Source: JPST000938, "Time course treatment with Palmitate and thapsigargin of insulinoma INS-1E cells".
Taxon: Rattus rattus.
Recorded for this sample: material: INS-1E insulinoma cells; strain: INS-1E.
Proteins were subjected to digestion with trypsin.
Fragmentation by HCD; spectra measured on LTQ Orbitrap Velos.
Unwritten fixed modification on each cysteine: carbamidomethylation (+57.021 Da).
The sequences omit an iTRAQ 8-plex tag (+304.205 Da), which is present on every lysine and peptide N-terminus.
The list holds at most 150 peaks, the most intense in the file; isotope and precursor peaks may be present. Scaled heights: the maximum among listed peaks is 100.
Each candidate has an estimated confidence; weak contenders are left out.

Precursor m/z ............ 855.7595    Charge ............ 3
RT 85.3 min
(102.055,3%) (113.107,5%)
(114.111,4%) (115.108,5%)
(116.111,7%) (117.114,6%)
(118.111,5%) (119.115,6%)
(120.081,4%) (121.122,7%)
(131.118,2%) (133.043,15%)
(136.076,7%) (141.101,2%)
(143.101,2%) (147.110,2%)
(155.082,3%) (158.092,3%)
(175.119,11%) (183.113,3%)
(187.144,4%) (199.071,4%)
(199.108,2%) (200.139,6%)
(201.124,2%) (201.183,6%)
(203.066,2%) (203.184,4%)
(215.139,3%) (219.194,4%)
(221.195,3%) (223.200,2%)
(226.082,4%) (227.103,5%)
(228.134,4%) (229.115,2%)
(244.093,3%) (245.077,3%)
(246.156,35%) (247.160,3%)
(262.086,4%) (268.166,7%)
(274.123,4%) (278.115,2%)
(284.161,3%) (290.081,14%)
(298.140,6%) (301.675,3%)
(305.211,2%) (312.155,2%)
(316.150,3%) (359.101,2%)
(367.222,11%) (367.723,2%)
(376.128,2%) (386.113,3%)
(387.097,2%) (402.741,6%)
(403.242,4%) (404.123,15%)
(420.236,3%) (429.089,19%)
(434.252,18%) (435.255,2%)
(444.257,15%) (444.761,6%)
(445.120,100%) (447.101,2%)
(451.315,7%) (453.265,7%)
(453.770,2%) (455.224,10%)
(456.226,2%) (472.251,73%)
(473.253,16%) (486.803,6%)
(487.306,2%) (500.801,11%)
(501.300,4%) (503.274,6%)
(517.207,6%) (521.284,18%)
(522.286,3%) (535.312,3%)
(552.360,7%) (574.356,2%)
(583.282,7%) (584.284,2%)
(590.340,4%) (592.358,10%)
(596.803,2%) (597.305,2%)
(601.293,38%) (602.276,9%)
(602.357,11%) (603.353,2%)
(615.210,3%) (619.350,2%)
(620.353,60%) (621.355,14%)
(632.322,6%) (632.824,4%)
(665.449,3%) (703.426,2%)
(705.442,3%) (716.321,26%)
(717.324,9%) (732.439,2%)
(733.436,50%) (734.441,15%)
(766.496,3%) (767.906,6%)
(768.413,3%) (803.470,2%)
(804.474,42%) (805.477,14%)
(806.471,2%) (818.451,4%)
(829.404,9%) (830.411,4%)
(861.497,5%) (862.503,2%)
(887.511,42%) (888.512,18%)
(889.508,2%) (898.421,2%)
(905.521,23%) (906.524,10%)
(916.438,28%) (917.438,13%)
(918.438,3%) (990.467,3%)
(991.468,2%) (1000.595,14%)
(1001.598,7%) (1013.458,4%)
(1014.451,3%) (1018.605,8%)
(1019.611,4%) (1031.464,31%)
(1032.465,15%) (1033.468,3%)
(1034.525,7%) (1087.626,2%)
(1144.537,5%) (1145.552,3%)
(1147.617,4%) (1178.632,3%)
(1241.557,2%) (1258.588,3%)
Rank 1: ESVIATLCENLDSLDEPEAR
P(correct): 0.99
Modifications: only the fixed ones
Elemental formula: C100[13C]7H177N28[15N]O41S
Theoretical neutral mass: 2564.2583 Da
Bond coverage: 18 of 19
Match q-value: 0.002
Protein: AP-1 complex subunit beta-1 (Ap1b1, P52303)
Specificity: one end was not made by the enzyme
Order taken from the database: P17-E18
What each peak is: immonium E at 102.055 | tag reporter at 113.107 | tag reporter at 114.111 | tag reporter at 115.108 | tag reporter at 116.111 | tag reporter at 117.114 | tag reporter at 118.111 | tag reporter at 119.115 | tag reporter at 121.122 | immonium C(cam) at 133.043 | y1-NH3 at 158.092 | y1 at 175.119 | int(SL-H2O) at 183.113 | int(TL-CO) at 187.144 | int(EP-CO) at 199.108 | int(NL-CO) at 200.139 | int(SL) at 201.124 | int(DS) at 203.066 | int(TL) at 215.139 | int(EN-H2O) at 226.082 | int(EP) at 227.103 | int(NL) at 228.134 | int(LD) at 229.115 | int(EN) at 244.093 | int(DE) at 245.077 | y2 at 246.156 | y2 M+1 at 247.160 | int(CE-CO) at 262.086 | int(LC) at 274.123 | int(CE) at 290.081 | int(PEA) at 298.140 | intact tag at 305.211 | int(LDS) at 316.150 | int(CEN-H2O) at 386.113 | int(CEN) at 404.123 | b1 at 434.252 | b1 M+1 at 435.255 | y4-NH3 at 455.224 | y4-NH3 M+1 at 456.226 | y4 at 472.251 | y4 M+1 at 473.253 | b2-H2O at 503.274 | int(LCEN) at 517.207 | b2 at 521.284 | b2 M+1 at 522.286 | y5-H2O at 583.282 | y5-H2O M+1 at 584.284 | a3 at 592.358 | y5 at 601.293 | b3 at 620.353 | b3 M+1 at 621.355 | a4 at 705.442 | y6 at 716.321 | y6 M+1 at 717.324 | b4 at 733.436 | b4 M+1 at 734.441 | b5 at 804.474 | b5 M+1 at 805.477 | b5 M+2 at 806.471 | y7 at 829.404 | y7 M+1 at 830.411 | b6-H2O at 887.511 | b6-H2O M+1 at 888.512 | b6-H2O M+2 at 889.508 | y8-H2O at 898.421 | b6 at 905.521 | b6 M+1 at 906.524 | y8 at 916.438 | y8 M+1 at 917.438 | y8 M+2 at 918.438 | b7-H2O at 1000.595 | b7-H2O M+1 at 1001.598 | y9-H2O at 1013.458 | y9-H2O M+1 at 1014.451 | b7 at 1018.605 | b7 M+1 at 1019.611 | y9 at 1031.464 | y9 M+1 at 1032.465 | y9 M+2 at 1033.468 | y10 at 1144.537 | y10 M+1 at 1145.552 | b8 at 1178.632 | y11-NH3 at 1241.557 | y11 at 1258.588